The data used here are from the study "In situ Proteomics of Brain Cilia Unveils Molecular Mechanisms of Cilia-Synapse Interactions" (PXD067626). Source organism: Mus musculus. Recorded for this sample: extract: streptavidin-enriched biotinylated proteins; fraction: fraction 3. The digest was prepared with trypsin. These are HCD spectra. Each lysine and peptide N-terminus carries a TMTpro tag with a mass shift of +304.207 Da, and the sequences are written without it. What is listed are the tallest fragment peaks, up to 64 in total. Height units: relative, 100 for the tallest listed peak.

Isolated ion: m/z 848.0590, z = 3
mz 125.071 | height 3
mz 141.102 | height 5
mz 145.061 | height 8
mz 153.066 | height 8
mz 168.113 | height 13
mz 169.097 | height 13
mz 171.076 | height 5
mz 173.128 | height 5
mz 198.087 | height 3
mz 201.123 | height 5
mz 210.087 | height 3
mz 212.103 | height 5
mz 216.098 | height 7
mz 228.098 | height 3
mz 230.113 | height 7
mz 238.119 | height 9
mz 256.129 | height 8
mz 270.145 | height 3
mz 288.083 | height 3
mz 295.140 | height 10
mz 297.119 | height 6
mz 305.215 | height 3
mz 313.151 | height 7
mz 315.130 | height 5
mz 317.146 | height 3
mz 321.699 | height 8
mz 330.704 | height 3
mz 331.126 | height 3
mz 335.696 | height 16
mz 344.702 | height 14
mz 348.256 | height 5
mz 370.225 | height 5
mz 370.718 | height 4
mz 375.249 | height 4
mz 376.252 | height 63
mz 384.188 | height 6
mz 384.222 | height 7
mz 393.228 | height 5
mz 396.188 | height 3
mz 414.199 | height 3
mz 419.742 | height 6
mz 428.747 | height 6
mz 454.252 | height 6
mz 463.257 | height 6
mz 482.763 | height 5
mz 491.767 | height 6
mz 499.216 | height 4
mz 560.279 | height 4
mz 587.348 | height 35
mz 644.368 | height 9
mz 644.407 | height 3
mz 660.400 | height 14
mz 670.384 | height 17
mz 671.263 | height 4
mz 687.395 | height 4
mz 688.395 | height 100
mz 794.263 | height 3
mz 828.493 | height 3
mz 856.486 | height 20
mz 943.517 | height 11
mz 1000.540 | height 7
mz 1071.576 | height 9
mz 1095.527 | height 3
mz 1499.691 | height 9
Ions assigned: 376.25 -> b1 +A; 587.35 -> b3 +PN; 688.40 -> b4 +T; 856.49 -> b6 +PA; 943.52 -> b7 +S; 1000.54 -> b8 +G; 1071.58 -> b9 +A; 201.12 -> y2-H2O; 670.38 -> b4-H2O; 348.26 -> a1; 660.40 -> a4; 828.49 -> a6; 141.10 -> int(PA-CO); 145.06 -> int(SG); 169.10 -> int(PA); 198.09 -> int(NT-H2O); 212.10 -> int(PN); 216.10 -> int(NT); 230.11 -> int(QT); 238.12 -> int(PAS-H2O); 256.13 -> int(PAS); 270.15 -> int(TPA); 295.14 -> int(PNT-H2O); 313.15 -> int(PNT); 317.15 -> int(SQT); 384.19 -> int(NTPA); 305.22 -> cleaved tag
Peptide call: APNTPASGANGDGSM[+15.9949]SQTQSGSTV
Confidence in the match: very likely
Mods: oxidation on M15 | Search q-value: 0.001 | Taxon: Achromobacter lyticus | Precursor neutral mass: 2541.155 Da | Specificity: one end was not made by the enzyme | Residues whose order the peaks leave open: P2-N3, P5-A6, N10-V24